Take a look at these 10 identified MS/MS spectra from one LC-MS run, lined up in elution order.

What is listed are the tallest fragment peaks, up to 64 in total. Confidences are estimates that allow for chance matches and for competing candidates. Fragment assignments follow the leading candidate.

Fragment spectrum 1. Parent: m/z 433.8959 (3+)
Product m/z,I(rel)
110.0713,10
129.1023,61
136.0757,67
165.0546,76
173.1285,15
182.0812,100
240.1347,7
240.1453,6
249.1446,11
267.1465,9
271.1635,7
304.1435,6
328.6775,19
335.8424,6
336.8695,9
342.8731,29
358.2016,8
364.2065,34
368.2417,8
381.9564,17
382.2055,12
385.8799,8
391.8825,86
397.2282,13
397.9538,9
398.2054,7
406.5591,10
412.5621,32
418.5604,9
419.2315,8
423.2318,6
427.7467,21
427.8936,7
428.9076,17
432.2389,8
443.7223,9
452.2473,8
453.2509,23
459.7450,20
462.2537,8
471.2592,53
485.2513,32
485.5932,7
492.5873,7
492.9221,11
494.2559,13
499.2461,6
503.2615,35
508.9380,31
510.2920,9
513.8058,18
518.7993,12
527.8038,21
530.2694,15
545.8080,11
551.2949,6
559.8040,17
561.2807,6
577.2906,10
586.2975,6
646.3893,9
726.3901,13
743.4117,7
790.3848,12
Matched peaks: 182.0812 y1+, 136.0757 immonium Y, 503.2615 b8++, 412.5621 parent-CH4SO+++, 459.7450 b7++, 559.8040 b9++, 726.3901 b6-CH4SO+, 494.2559 b8-H2O++, 790.3848 b6+, 510.2920 y4+, 368.2417 b3-CH4SO+, 432.2389 b3+, 427.8936 parent-H2O+++, 551.2949 b9-NH3++, 304.1435 b2+, 240.1453 b2-CH4SO+, 561.2807 b4+
Peptide call: RM(+15.99)KETQKSIY
How sure: very strong, 99%
Lower-ranked matches: none
Calculated mass: 1298.6653 Da; Bonds covered: 7 of 9

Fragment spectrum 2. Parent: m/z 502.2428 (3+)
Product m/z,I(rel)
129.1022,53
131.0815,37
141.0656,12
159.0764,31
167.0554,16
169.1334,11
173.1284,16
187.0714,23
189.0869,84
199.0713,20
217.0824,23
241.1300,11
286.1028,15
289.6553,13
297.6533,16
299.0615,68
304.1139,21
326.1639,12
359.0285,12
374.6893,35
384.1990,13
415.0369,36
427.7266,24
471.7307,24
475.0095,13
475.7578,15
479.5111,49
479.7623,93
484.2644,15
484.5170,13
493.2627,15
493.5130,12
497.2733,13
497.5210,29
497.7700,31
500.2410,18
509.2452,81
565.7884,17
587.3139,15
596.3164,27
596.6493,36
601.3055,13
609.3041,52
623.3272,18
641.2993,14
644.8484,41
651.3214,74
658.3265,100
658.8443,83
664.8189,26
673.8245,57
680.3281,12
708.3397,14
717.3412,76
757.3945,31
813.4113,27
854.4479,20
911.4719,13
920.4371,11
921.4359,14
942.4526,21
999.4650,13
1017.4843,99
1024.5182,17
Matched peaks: 1017.4843 y9+, 509.2452 y9++, 717.3412 y13++, 673.8245 y12++, 609.3041 y11++, 131.0815 a2+, 159.0764 b2+, 664.8189 y12-H2O++, 187.0714 y2-H2O+, 304.1139 int SES, 500.2410 y9-H2O++, 565.7884 y10++, 286.1028 int SES-H2O, 708.3397 y13-H2O++, 999.4650 y9-H2O+, 141.0656 b2-H2O+, 920.4371 y8+
Peptide call: ASESLPSKKDQEEG
How sure: strong, 90%
Lower-ranked matches: none
Calculated mass: 1503.7053 Da; Bonds covered: 6 of 13

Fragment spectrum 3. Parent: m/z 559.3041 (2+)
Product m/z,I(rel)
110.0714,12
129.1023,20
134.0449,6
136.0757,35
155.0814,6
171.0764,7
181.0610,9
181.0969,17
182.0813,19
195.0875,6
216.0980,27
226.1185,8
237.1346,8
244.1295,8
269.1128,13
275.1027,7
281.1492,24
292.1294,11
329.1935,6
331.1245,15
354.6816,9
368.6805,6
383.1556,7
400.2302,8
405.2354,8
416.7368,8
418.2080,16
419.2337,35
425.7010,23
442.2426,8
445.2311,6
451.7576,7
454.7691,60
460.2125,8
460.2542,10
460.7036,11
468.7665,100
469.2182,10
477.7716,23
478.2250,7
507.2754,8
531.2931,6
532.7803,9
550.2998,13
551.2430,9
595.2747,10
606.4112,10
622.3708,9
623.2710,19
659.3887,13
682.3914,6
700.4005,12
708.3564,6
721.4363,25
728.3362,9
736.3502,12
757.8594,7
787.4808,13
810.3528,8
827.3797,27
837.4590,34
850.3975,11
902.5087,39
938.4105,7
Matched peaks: 468.7665 b8++, 902.5087 y7+, 136.0757 immonium Y, 419.2337 b7++, 837.4590 b7+, 216.0980 b2+, 281.1492 y2+, 182.0813 y1+, 418.2080 y3+, 331.1245 b3+, 659.3887 y5+, 787.4808 y6+, 550.2998 parent-H2O++, 700.4005 b6+, 110.0714 immonium H, 460.2542 b8-NH3++, 507.2754 y8-NH3++, 244.1295 int DK, 237.1346 int HV, 451.7576 y7++, 682.3914 b6-H2O+, 531.2931 y4+
Peptide call: SQDKKIHVY
How sure: very strong, 99%
Lower-ranked matches: none
Calculated mass: 1116.5928 Da; Bonds covered: 7 of 8
Another precursor seems to contribute: YQHGHINSY, charge 2, m/z 559.76; its peaks: 269.1128 y2+, 292.1294 b2+, 383.1556 y3+, 623.2710 b5+, 736.3502 b6+, 827.3797 y7+, 850.3975 b7+

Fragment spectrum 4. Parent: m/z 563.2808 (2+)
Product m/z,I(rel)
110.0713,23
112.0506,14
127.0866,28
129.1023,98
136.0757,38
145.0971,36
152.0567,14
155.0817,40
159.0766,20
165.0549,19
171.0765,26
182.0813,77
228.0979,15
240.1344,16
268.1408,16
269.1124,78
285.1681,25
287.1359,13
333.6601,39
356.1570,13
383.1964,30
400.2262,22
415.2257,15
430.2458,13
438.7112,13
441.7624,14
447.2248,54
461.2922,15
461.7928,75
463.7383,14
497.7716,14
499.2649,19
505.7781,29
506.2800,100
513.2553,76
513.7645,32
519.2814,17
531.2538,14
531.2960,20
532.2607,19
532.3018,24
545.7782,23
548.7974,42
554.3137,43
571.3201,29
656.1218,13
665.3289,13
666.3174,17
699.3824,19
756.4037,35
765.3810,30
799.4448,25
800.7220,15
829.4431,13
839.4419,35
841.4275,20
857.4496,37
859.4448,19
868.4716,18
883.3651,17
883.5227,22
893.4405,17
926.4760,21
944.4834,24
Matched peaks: 269.1124 y2+, 182.0813 y1+, 136.0757 immonium Y, 857.4496 b9+, 756.4037 b8+, 839.4419 b9-H2O+, 571.3201 b5+, 944.4834 b10+, 926.4760 b10-H2O+, 699.3824 b7+, 240.1344 b2-NH3+, 463.7383 b10-H2O++, 287.1359 int GAGT
Peptide call: KQSVQGAGTSY
How sure: very strong, 99%
Lower-ranked matches: none
Calculated mass: 1124.5462 Da; Bonds covered: 5 of 10

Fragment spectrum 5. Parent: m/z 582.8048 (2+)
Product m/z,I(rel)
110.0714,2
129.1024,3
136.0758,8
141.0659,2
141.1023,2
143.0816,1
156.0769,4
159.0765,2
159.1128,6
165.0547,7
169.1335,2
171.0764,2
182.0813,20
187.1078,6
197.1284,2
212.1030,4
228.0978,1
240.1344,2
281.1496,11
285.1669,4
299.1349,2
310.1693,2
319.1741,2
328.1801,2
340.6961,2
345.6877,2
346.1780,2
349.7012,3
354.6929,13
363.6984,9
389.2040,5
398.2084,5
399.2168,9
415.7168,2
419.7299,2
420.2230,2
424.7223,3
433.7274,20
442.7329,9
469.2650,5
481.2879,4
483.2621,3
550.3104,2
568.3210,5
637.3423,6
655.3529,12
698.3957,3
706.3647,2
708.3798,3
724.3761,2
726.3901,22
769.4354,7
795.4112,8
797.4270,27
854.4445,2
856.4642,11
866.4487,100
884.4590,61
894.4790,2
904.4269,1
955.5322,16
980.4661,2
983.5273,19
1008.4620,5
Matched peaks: 866.4487 b10-H2O+, 884.4590 b10+, 797.4270 b9+, 726.3901 b8+, 433.7274 b10-H2O++, 182.0813 y1+, 983.5273 b11+, 955.5322 a11+, 354.6929 b8-H2O++, 655.3529 b7+, 281.1496 y2+, 856.4642 a10+, 363.6984 b8++, 399.2168 b9++, 442.7329 b10++, 136.0758 immonium Y, 769.4354 a9+, 187.1078 int VS, 159.1128 int VS-CO, 637.3423 b7-H2O+, 568.3210 b6+, 481.2879 b5+, 285.1669 b3+, 708.3798 b8-H2O+, 698.3957 a8+, 483.2621 b11-H2O++, 159.0765 int SA, 141.0659 int SA-H2O, 319.1741 b7-H2O++, 550.3104 b6-H2O+, 169.1335 int PV-CO, 328.1801 b7++, 197.1284 int PV, 143.0816 int AA
Peptide call: GARPVSSAASVY
How sure: very strong, 99%
Lower-ranked matches: none
Calculated mass: 1163.5935 Da; Bonds covered: 8 of 11

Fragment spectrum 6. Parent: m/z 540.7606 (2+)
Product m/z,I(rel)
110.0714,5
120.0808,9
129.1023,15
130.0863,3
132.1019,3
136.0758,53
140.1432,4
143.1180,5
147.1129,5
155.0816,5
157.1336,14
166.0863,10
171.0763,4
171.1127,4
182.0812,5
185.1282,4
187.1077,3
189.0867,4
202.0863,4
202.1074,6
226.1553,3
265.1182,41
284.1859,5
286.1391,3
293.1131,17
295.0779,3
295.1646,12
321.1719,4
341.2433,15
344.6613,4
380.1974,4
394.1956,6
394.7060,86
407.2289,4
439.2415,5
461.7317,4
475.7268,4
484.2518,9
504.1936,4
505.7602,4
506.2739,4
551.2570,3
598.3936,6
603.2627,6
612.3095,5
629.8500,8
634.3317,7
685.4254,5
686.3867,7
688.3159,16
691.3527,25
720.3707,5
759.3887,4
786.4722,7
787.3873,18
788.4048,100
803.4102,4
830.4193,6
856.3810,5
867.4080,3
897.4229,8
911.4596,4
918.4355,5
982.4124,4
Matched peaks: 788.4048 y7+, 394.7060 y7++, 136.0758 immonium Y, 265.1182 a2+, 691.3527 y6+, 293.1131 b2+, 166.0863 y1+, 120.0808 immonium F, 897.4229 b8-H2O+, 634.3317 y5+, 439.2415 int PGQR, 155.0816 int PG, 506.2739 y4+
Peptide call: YEPGQRPSF
How sure: very strong, 99%
Lower-ranked matches: none
Calculated mass: 1079.5036 Da; Bonds covered: 5 of 8

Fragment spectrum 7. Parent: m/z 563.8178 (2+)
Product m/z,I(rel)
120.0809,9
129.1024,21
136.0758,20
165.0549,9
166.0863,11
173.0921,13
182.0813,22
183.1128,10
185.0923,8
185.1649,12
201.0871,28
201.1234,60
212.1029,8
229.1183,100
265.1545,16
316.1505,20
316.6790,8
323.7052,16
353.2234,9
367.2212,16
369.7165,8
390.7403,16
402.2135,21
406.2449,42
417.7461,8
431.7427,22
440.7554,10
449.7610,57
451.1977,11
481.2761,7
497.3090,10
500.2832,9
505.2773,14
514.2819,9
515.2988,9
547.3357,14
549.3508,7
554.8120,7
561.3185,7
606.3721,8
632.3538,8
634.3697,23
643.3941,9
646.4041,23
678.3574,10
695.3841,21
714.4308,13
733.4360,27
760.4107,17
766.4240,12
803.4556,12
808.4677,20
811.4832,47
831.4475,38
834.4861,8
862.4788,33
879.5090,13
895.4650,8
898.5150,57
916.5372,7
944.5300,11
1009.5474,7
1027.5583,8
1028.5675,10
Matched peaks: 229.1183 b2+, 201.1234 a2+, 449.7610 y8++, 898.5150 y8+, 811.4832 y7+, 406.2449 y7++, 862.4788 b8+, 646.4041 int PAKIHV, 431.7427 b8++, 402.2135 y3+, 316.1505 b3+, 265.1545 y2+, 505.2773 y9-H2O++, 547.3357 int PAKIH, 714.4308 y6+, 166.0863 y1+, 1028.5675 y9+ isotope, 440.7554 y8-H2O++, 643.3941 y5+, 120.0809 immonium F, 515.2988 y4+, 514.2819 y9++, 834.4861 a8+, 1027.5583 y9+, 185.0923 int SP, 554.8120 parent-H2O++, 1009.5474 y9-H2O+, 481.2761 b9++
Peptide call: VESPAKIHVF
How sure: very strong, 99%
Lower-ranked matches: none
Calculated mass: 1125.6182 Da; Bonds covered: 9 of 9

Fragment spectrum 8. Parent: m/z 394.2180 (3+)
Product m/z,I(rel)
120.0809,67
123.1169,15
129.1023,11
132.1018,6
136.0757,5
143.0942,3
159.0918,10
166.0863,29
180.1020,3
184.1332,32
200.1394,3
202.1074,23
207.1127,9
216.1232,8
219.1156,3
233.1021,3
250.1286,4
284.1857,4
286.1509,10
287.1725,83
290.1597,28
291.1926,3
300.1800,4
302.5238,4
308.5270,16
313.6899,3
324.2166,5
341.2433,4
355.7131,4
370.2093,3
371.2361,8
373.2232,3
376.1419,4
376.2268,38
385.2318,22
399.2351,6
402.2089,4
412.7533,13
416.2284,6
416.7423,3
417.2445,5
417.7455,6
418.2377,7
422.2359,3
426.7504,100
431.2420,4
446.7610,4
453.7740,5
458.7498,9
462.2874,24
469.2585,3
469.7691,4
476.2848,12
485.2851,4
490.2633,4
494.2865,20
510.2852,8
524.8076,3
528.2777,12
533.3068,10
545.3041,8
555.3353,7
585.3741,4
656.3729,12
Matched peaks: 120.0809 immonium F, 376.2268 b6-H2O++, 166.0863 y1+, 385.2318 b6++, 656.3729 b5+, 528.2777 b4+, 286.1509 b2+, 458.7498 b7++, 371.2361 a3+, 399.2351 b3+
Peptide call: RELEKLM(+15.99)VF
How sure: very strong, 99%
Lower-ranked matches: none
Calculated mass: 1179.6322 Da; Bonds covered: 7 of 8

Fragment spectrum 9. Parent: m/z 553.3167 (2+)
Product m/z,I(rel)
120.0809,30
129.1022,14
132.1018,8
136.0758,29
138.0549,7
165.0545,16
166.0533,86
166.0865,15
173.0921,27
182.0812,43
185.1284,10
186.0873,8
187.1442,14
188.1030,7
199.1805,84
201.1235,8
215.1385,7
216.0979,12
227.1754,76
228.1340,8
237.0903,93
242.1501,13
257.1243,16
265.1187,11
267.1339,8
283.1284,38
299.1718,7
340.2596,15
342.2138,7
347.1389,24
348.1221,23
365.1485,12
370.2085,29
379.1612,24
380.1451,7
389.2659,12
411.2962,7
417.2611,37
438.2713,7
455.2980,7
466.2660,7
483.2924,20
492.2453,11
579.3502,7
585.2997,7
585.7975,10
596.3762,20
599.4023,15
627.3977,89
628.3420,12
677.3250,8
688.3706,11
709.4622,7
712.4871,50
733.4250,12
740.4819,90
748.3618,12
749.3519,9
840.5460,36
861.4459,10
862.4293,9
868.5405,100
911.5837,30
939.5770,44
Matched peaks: 199.1805 a2+, 227.1754 b2+, 182.0812 y1+, 283.1284 y2+, 136.0758 immonium Y, 370.2085 int IAGQ, 379.1612 y3-H2O+, 596.3762 b6+, 257.1243 int AGQ, 340.2596 b3+, 242.1501 int IAG, 748.3618 y7-H2O+, 265.1187 y2-H2O+, 492.2453 y4-H2O+, 861.4459 y8-H2O+, 749.3519 y7-NH3+, 862.4293 y8-NH3+, 677.3250 y6-H2O+, 579.3502 b6-NH3+, 380.1451 y3-NH3+, 709.4622 b7+, 299.1718 int GQI, 411.2962 b4+
Peptide call: LLIAGQINTY
How sure: very strong, 99%
Lower-ranked matches: none
Calculated mass: 1104.6179 Da; Bonds covered: 7 of 9
Another precursor seems to contribute: RLFPLIQAM(+15.99), charge 2, m/z 552.82; its peaks: 166.0533 y1+, 237.0903 y2+, 365.1485 y3+, 417.2611 b3+, 627.3977 b5+, 688.3706 y6+, 740.4819 b6+, 868.5405 b7+, 939.5770 b8+

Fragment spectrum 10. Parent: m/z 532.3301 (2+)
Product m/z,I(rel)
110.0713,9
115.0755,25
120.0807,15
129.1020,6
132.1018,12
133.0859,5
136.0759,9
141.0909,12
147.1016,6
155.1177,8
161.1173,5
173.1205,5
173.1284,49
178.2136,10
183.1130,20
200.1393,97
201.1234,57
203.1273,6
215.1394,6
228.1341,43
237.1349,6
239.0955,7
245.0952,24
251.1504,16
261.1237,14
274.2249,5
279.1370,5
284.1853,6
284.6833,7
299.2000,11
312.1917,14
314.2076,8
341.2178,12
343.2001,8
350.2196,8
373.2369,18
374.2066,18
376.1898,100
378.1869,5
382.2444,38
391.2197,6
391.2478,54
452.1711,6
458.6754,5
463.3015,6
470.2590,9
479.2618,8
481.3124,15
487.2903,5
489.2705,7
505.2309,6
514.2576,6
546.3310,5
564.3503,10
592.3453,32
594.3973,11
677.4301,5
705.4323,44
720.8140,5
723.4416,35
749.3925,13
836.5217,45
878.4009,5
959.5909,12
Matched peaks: 200.1393 a2+, 836.5217 y7+, 705.4323 y6-H2O+, 228.1341 b2+, 382.2444 y3+, 723.4416 y6+, 481.3124 y4+, 341.2178 b3+, 132.1018 y1+, 594.3973 y5+, 110.0713 immonium H, 470.2590 b4+, 479.2618 int ELVH, 350.2196 int LVH, 463.3015 y4-H2O+
Peptide call: NLLELVHLL
How sure: very strong, 99%
Lower-ranked matches: none
Calculated mass: 1062.6437 Da; Bonds covered: 6 of 8

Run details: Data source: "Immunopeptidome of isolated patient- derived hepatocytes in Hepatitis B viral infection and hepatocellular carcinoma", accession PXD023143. The origin of the sample is Homo sapiens. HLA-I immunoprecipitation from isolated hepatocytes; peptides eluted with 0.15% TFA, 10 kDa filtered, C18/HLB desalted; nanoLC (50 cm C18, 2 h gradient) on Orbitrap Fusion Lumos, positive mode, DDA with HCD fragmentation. Recorded for this sample: extract: HLA-I bound peptides (immunoprecipitation). Protease digestion: not performed. Tandem mass spectra were obtained on Orbitrap Fusion Lumos by means of HCD fragmentation.